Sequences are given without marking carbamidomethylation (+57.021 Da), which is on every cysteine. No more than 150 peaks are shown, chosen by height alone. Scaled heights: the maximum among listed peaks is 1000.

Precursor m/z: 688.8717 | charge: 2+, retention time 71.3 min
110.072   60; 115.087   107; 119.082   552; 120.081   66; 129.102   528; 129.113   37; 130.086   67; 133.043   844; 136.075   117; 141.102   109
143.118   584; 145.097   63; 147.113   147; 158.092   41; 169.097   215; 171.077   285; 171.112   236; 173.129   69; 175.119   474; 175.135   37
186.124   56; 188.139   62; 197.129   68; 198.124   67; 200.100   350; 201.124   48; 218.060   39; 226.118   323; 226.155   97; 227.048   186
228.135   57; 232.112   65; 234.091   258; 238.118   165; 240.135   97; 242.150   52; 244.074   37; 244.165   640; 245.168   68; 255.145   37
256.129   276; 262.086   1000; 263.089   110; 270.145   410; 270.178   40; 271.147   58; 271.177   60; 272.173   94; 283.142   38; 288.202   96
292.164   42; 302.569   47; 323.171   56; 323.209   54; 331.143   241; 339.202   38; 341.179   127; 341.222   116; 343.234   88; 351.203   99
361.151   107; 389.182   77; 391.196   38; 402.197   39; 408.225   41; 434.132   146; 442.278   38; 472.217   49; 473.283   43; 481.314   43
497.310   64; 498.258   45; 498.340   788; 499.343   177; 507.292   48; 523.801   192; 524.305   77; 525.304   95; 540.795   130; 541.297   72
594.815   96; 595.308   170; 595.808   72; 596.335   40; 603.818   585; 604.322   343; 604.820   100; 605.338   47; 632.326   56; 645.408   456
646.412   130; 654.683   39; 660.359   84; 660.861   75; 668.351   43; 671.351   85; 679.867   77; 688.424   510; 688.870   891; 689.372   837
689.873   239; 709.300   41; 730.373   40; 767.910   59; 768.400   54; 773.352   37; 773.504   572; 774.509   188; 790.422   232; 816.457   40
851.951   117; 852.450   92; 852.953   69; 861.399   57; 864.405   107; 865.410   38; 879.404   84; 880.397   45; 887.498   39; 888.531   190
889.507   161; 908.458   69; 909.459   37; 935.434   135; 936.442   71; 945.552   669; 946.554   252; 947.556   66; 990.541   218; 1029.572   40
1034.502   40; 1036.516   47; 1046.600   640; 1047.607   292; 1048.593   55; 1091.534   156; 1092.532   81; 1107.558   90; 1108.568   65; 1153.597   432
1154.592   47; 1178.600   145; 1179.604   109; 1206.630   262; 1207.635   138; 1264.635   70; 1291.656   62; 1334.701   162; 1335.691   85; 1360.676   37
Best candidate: GLCTGDKFPILR
Chance of being right: 99%
Other contenders: nothing close
Mods: only the fixed ones; Elemental formula: C61H101N17O17S; Precursor mass error: +0.5 ppm; Intensity explained: 48%; Bond coverage: 10 of 11; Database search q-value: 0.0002; Protein match: GH18 domain-containing protein (GEV33_010561, A0A8J6HD61); Protein's organism: Tenebrio molitor; Stretches of unproven order: P9-I10
Fragment ions: y1 +R = 175.12, y2 +L = 288.20, y4 +PI = 498.34, y5 +F = 645.41, y6 +K = 773.50, y7 +D = 888.53, y8 +G = 945.55, y8²⁺ = 473.28, y9 +T = 1046.60, y9²⁺ = 523.80, y10 +C = 1206.63, y10²⁺ = 603.82, y11²⁺ +L = 660.36, b2 +GL = 171.11, b3 +C = 331.14, b8 = 879.40, y1-NH3 = 158.09, y2-NH3 = 271.18, y4-NH3 = 481.31, y9-NH3 = 1029.57, y10-H2O²⁺ = 594.82, y10-NH3²⁺ = 595.31, b8-H2O = 861.40, a2 = 143.12, p-H2O²⁺ = 679.87, p²⁺ = 688.87, int. DKF = 391.20, int. TGDK = 402.20, int. CTGD = 434.13, imm F = 120.08, imm R = 129.11, imm C(cam) = 133.04, y4 isotope = 499.34, y9²⁺ isotope = 524.31, y10-NH3²⁺ isotope = 595.81, y10²⁺ isotope = 604.32, y10²⁺ 2nd isotope = 604.82, y5 isotope = 646.41, y11²⁺ isotope = 660.86, p²⁺ isotope = 689.37, p²⁺ 2nd isotope = 689.87, y6 isotope = 774.51, y8 isotope = 946.55, y8 2nd isotope = 947.56, y9 isotope = 1047.61, y10 isotope = 1207.64

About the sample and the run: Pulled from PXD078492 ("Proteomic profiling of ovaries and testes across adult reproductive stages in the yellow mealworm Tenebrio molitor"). Organism(s): Tenebrio molitor. Conditions of this sample: material: ovary; time: 1 days post-eclosion. Digestion was done with trypsin. Mass spectrometer: Q Exactive HF. Fragmentation method: HCD.